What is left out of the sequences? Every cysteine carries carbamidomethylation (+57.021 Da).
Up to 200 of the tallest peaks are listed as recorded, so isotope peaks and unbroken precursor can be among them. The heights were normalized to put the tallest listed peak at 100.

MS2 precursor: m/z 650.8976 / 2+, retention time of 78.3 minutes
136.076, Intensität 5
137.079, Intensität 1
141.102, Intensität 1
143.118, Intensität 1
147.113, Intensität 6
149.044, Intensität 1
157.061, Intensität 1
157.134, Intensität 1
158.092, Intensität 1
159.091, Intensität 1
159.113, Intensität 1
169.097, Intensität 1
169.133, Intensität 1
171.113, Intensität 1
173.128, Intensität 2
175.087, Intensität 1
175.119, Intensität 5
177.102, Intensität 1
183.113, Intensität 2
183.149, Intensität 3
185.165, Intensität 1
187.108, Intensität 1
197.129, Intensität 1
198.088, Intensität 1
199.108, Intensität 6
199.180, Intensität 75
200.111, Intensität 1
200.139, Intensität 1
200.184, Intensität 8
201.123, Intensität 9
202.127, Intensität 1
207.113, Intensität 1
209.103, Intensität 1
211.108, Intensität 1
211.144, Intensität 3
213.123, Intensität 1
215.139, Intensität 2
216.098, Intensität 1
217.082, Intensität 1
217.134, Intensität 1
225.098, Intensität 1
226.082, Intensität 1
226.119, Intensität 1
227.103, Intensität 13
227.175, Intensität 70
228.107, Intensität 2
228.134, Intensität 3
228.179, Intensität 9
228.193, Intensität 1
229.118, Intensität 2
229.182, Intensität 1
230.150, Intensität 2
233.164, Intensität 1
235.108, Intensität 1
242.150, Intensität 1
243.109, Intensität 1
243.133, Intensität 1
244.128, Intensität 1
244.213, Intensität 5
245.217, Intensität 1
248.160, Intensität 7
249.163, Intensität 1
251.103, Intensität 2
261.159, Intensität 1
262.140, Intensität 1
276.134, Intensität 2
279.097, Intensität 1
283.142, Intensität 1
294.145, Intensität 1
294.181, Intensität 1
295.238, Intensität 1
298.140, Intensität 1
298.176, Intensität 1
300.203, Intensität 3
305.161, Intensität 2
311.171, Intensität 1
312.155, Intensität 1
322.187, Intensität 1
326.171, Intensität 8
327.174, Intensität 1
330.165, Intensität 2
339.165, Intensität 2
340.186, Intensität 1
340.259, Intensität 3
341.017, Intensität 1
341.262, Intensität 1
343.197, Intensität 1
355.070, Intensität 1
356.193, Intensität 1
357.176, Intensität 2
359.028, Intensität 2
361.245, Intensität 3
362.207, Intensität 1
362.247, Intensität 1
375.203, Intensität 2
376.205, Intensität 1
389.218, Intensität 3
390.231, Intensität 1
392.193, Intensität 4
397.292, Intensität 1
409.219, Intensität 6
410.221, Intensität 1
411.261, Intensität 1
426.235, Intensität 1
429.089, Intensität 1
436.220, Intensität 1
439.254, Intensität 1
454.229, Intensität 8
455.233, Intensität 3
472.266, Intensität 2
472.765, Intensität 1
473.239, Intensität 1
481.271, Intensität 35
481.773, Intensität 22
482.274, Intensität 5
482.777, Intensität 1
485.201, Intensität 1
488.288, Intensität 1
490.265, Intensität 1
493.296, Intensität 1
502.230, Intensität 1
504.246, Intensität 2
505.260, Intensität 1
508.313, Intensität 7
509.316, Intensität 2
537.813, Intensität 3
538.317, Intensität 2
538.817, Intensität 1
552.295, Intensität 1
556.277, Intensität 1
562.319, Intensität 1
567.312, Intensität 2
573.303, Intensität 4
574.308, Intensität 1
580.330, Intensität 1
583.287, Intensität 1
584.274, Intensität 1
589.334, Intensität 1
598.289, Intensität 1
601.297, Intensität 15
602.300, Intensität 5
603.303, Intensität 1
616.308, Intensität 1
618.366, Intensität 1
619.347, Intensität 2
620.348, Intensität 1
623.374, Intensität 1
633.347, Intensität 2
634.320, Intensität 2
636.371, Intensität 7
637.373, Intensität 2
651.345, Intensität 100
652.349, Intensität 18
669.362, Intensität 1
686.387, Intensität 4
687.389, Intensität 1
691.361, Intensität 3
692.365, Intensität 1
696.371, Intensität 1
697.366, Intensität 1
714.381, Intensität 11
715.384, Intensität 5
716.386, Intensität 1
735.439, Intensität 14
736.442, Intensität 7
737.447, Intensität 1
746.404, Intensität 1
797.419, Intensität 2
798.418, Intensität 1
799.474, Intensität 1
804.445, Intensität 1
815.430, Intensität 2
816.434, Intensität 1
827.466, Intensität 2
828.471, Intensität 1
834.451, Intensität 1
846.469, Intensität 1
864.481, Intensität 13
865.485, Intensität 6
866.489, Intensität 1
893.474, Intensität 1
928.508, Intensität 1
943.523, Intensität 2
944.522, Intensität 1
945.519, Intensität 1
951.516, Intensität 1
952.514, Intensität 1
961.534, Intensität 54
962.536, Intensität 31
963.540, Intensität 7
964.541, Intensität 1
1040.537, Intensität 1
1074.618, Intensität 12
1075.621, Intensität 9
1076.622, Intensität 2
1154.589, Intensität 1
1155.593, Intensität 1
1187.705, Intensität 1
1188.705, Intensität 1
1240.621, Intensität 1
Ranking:
* LILPEVQFITK: 99%
PTMs: none; Chemical formula: C63H105N13O16; Calculated mass: 1299.7802 Da; Error: +0.3 ppm; Explained intensity: 70%; Backbone bonds with an ion: 10 of 10; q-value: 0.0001; Protein's organism: Entamoeba histolytica
Identified fragments: 147.113 [y1], 248.160 [y2], 361.245 [y3], 508.313 [y4], 636.371 [y5], 735.439 [y6], 864.481 [y7], 961.534 [y8], 481.271 [y8++], 1074.618 [y9], 537.813 [y9++], 1187.705 [y10], 227.175 [b2], 340.259 [b3], 230.150 [y2-H2O], 618.366 [y5-H2O], 619.347 [y5-NH3], 846.469 [y7-H2O], 943.523 [y8-H2O], 472.266 [y8-H2O++], 199.180 [a2], 183.149 [internal LP-CO], 197.129 [internal IT-H2O], 199.108 [internal PE-CO], 200.139 [internal VQ-CO], 201.123 [internal EV-CO], 211.108 [internal EV-H2O], 211.144 [internal LP], 215.139 [internal IT], 227.103 [internal PE], 228.134 [internal VQ], 229.118 [internal EV], 233.164 [internal FI-CO], 261.159 [internal FI], 276.134 [internal QF], 326.171 [internal PEV], 339.165 [internal EVQ-H2O], 340.186 [internal LPE], 357.176 [internal EVQ], 362.207 [internal FIT], 375.203 [internal VQF], 389.218 [internal QFI], 439.254 [internal LPEV], 454.229 [internal PEVQ], 488.288 [internal VQFI], 490.265 [internal QFIT], 504.246 [internal EVQF], 601.297 [internal PEVQF], 714.381 [internal PEVQFI], 200.111 [internal PE-CO isotope], 200.184 [a2 isotope], 202.127 [internal EV-CO isotope], 228.107 [internal PE isotope], 228.179 [b2 isotope], 229.182 [b2 2nd isotope], 249.163 [y2 isotope], 327.174 [internal PEV isotope], 341.262 [b3 isotope], 362.247 [y3 isotope], 376.205 [internal VQF isotope], 455.233 [internal PEVQ isotope], 472.765 [y8-H2O++ isotope], 481.773 [y8++ isotope], 482.274 [y8++ 2nd isotope], 482.777 [y8++ 3rd isotope], 509.316 [y4 isotope], 538.317 [y9++ isotope], 538.817 [y9++ 2nd isotope], 602.300 [internal PEVQF isotope], 603.303 [internal PEVQF 2nd isotope], 620.348 [y5-NH3 isotope], 637.373 [y5 isotope], 715.384 [internal PEVQFI isotope], 716.386 [internal PEVQFI 2nd isotope], 736.442 [y6 isotope], 737.447 [y6 2nd isotope], 865.485 [y7 isotope], 866.489 [y7 2nd isotope], 944.522 [y8-H2O isotope], 945.519 [y8-H2O 2nd isotope], 962.536 [y8 isotope], 963.540 [y8 2nd isotope], 964.541 [y8 3rd isotope], 1075.621 [y9 isotope], 1076.622 [y9 2nd isotope], 1188.705 [y10 isotope]

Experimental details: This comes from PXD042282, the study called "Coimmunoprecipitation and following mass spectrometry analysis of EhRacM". Taxon: Entamoeba histolytica HM-1:IMSS. Sample details: strain: HM-1:IMSS; material: trophozoites; genotype: empty vector (pEhEx-HA mock); treatment: DSP crosslinking; medium: BIS medium; extract: anti-HA co-immunoprecipitation eluate. Peptides were produced with trypsin as the protease. The data come from Orbitrap Fusion Lumos.